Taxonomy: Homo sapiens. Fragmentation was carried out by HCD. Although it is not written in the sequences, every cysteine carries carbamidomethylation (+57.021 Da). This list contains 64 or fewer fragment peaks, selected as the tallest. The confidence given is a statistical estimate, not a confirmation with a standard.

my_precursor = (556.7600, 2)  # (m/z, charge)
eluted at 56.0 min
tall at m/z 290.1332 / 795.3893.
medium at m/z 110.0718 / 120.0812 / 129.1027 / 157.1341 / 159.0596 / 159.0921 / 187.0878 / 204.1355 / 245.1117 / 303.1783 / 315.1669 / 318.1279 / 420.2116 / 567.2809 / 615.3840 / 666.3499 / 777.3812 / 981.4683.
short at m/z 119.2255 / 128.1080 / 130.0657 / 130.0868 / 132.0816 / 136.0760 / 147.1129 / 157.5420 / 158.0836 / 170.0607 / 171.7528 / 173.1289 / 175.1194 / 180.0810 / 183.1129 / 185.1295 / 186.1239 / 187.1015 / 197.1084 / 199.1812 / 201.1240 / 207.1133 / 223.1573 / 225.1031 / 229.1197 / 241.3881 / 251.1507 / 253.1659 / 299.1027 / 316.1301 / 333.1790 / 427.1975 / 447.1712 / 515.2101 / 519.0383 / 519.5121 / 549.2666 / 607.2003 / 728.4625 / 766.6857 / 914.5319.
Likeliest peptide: MWEVFSEGK - firm
Mods: none
Monoisotopic mass: 1111.5008 Da
Error: +4.1 ppm
Explained intensity: 61%
Bonds covered: 8 of 8
Source protein: Tyrosine-protein kinase ITK/TSK (ITK, Q08881)
Position in protein: 548-556
Assignments:
ion	m/z
imm(F)	120.0812
y1-H2O	129.1027
y1-NH3	130.0868
y1	147.1129
imm(W)	159.0921
y2-H2O	186.1239
int EV-CO	201.1240
y2	204.1355
int EV	229.1197
a2	290.1332
y3-H2O	315.1669
int WE	316.1301
b2	318.1279
y3	333.1790
y4	420.2116
b3	447.1712
y5-H2O	549.2666
y5	567.2809
y6	666.3499
y7-H2O	777.3812
y7	795.3893
y8	981.4683